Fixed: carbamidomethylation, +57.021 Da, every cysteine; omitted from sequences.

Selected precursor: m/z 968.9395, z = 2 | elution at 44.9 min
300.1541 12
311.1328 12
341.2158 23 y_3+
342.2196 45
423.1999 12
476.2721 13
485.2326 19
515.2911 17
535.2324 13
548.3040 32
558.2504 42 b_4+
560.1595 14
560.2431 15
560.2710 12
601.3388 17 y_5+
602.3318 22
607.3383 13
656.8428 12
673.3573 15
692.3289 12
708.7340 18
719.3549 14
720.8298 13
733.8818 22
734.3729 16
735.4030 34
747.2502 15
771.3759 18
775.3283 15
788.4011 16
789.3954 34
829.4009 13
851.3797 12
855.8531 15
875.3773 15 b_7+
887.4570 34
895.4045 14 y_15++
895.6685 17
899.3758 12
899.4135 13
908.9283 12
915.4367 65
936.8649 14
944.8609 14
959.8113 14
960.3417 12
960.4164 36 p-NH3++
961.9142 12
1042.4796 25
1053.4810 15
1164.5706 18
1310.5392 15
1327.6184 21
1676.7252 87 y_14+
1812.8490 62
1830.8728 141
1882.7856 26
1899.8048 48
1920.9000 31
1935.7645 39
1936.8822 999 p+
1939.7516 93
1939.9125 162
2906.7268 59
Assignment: FLHCSETGQFEPYPPK, very likely, 90%
Modified residues: only the fixed ones
Calculated mass: 1935.8825 Da
Bonds covered: 6 of 15
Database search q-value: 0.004
Neutral mass: 1935.864 Da
Residues whose order the peaks leave open: H3-C4, S5-T7, G8-E11, P12-Y13, P14-K16

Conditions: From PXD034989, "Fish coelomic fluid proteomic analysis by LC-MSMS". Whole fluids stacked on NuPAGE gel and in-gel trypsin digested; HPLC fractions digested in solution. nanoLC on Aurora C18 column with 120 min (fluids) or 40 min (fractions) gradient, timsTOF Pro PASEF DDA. Proteolysis: trypsin. Spectrometer: timsTOF Pro.